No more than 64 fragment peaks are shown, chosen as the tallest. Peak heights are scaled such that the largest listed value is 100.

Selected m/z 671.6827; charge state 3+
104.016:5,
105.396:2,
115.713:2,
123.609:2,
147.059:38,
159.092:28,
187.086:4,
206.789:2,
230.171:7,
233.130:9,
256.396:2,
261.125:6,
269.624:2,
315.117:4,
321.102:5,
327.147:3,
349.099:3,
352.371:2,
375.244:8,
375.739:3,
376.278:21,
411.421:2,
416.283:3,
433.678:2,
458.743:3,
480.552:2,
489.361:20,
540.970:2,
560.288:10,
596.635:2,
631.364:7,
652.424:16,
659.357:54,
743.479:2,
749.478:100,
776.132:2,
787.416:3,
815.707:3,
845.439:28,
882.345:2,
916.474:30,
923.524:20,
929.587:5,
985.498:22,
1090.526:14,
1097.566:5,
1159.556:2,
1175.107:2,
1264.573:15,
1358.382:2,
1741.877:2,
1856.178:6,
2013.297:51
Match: [+229.1629]-DSAGVWAC[+71.0371]C[+71.0371]PYLK[+229.1629]
P(correct): 99%
Cleavages seen: 9 of 12
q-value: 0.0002
Protein match: Progranulin (Grn, P28798)
Protein positions: 532-544
Species: Mus musculus
Measured neutral mass: 2012.026 Da
What each peak is: imm(W) 159.092; cleaved tag 230.171; internal PY-CO 233.130; internal PY 261.125; internal C[+71.0371]C[+71.0371] 349.099; y(4)²⁺ 375.244; y(1) 376.278; y(2) 489.361; b(4) 560.288; a(5) 631.364; y(3) 652.424; b(5) 659.357; y(4) 749.478; b(6) 845.439; b(7) 916.474; y(5) 923.524; b(8) 1090.526; y(6) 1097.566; b(9) 1264.573

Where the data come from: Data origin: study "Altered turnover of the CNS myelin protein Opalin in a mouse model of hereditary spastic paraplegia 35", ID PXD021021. Biological source: Mus musculus. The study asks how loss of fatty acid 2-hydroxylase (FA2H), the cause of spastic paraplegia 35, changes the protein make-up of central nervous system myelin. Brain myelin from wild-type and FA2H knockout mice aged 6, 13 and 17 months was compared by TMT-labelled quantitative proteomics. Recorded for this sample: material: brain myelin; mixed conditions: wild type and FA2H knockout at 6, 13 and 17 months. The proteins were cleaved with trypsin. Measured on LTQ Orbitrap Velos. Multiply charged fragments may be listed at their singly charged m/z, since the data were charge-deconvoluted.